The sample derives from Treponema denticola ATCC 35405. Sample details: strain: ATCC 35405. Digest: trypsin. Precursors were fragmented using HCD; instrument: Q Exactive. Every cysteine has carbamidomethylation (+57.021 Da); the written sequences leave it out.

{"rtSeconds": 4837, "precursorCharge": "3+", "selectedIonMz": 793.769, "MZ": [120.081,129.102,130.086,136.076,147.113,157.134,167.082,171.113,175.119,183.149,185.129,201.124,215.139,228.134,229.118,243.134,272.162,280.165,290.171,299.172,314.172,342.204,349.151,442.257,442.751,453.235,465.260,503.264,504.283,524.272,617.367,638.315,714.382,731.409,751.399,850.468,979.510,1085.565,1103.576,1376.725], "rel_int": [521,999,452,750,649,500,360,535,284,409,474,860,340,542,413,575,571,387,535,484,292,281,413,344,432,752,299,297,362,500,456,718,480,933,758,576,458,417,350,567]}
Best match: KFDIINPTSSLALEVLNAYE(me)K (90%)
Calculated mass: 2378.2733 Da | Intensity explained: 82% | Bonds covered: 13 of 20 | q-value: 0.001 | Protein's organism: Treponema denticola | Neutral mass: 2378.285 Da | Stretches of unproven order: K1-I4, P7-T8, L11-L13
Fragment matches: {"y1": 147.113, "y2": 290.171, "y3": 453.235, "y4": 524.272, "y5": 638.315, "y6": 751.399, "y7": 850.468, "y8": 979.510, "b4": 504.283, "b5": 617.367, "b6": 731.409, "b8^2": 465.260, "b10": 1103.576, "y1-H2O": 129.102, "y1-NH3": 130.086, "y2-H2O": 272.162, "b6-NH3": 714.382, "b10-H2O": 1085.565, "int(LA-CO)": 157.134, "int(LA)": 185.129, "int(SL)": 201.124, "int(LE-CO)": 215.139, "int(IN)": 228.134, "int(DI)": 229.118, "int(LE)": 243.134, "int(LNA)": 299.172, "int(ALE)": 314.172, "int(DII)": 342.204, "int(NAY)": 349.151, "imm F": 120.081, "imm Y": 136.076}